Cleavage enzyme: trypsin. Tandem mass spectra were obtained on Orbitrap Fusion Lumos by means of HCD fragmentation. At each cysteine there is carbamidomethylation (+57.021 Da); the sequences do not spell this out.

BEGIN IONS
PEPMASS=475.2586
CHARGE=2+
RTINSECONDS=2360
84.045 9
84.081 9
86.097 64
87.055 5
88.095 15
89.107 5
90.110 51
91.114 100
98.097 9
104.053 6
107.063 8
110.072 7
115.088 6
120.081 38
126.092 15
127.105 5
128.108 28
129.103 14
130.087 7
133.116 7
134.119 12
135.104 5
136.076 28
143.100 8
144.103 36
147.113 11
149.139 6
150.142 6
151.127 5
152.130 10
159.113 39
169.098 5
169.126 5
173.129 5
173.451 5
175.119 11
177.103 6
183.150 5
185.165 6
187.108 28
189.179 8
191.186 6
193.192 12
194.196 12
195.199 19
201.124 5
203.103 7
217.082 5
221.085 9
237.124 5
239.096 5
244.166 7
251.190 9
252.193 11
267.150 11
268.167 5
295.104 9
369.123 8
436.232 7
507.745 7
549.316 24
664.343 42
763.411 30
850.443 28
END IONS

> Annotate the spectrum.
175.12 y1 +R | 436.23 y3 +NF | 549.32 y4 +L | 664.34 y5 +D | 763.41 y6 +V | 850.44 y7 +S | 187.11 b2 +VS | 169.10 b2-H2O | 268.17 b3-H2O | 159.11 a2 | 86.10 immonium L/I | 87.06 immonium N | 120.08 immonium F

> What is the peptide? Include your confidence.
VSVDLNFR, near certain, 99%